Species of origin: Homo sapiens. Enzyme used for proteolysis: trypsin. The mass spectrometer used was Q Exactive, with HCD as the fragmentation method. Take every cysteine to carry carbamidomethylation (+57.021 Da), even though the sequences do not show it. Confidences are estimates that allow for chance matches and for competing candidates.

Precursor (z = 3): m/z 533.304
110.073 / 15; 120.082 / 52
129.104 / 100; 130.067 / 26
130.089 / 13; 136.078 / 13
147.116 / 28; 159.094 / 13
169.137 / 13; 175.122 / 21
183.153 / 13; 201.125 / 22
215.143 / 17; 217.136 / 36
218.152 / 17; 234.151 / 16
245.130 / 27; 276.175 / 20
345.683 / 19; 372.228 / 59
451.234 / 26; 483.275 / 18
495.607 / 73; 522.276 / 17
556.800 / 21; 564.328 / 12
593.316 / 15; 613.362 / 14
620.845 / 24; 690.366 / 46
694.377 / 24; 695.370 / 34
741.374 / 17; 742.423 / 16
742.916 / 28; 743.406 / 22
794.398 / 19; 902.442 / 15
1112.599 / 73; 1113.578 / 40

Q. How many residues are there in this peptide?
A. The peptide is 14 residues long.

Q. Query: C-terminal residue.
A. K (lysine).

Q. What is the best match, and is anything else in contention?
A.
- IPFKPLCELQPGAK - 0.99

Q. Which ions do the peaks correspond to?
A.
y1 +K: 147.116
y2 +A: 218.152
y4 +PG: 372.228
y6 +LQ: 613.362
y7 +E: 742.423
y8 +C: 902.442
y10 +PL: 1112.599
y10 2+: 556.800
y11 2+ +K: 620.845
y12 2+ +F: 694.377
y13 2+ +P: 742.916
y13 3+: 495.607
y1-H2O: 129.104
y1-NH3: 130.089
y2-NH3: 201.125
a2: 183.153
F immonium: 120.082